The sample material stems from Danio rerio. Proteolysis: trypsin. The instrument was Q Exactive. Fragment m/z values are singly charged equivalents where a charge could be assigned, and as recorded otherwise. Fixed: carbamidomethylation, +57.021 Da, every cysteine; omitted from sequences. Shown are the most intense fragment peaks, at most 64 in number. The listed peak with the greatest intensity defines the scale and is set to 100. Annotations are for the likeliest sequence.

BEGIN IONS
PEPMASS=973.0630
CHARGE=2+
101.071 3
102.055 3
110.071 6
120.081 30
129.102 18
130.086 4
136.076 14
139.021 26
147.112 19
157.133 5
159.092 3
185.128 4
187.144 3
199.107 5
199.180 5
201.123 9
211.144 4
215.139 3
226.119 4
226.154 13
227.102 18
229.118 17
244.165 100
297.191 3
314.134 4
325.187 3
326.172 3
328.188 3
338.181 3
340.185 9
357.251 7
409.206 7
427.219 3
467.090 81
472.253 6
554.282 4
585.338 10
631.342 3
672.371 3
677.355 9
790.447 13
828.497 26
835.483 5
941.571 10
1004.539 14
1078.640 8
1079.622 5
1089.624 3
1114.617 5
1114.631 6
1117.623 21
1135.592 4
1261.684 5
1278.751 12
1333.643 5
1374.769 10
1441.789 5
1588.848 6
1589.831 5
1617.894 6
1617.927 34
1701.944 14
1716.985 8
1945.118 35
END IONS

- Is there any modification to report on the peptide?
  Nope.

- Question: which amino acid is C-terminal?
  K (lysine).

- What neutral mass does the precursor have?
  Subtract 1.00728 from the m/z and multiply the result by 2: 1944.111 Da.

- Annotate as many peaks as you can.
  102.055 [E immonium], 110.071 [H immonium], 120.081 [F immonium], 129.102 [y1-18], 130.086 [y1-17], 147.112 [y1], 199.107 [internal PE-28], 201.123 [a2], 211.144 [internal LP], 226.119 [internal PAG], 226.154 [y2-18], 227.102 [internal PE], 229.118 [b2], 244.165 [y2], 325.187 [internal PAGV], 326.172 [internal VPE], 328.188 [b3], 338.181 [internal SLH], 340.185 [internal PEI], 357.251 [y3], 427.219 [internal PEIS], 472.253 [internal PAGVF], 554.282 [b5], 585.338 [internal PAGVFI], 828.497 [y8], 941.571 [y9], 1004.539 [b9], 1078.640 [y10], 1089.624 [a10], 1117.623 [b10], 1278.751 [y12], 1441.789 [b14], 1588.848 [b15], 1617.927 [y15], 1701.944 [b16], 1716.985 [y16], 1945.118 [precursor]

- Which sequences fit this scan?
  IDVPEISLHLPAGVFIPK
Confidence in the match: 99%

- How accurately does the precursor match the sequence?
  Calculated m/z: 973.0615; error: +1.5 ppm.

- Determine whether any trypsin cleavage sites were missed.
  Count: 0.

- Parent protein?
  Apolipoprotein B-100 (apoba, A0A8N7T7N7), residues 3833 to 3850.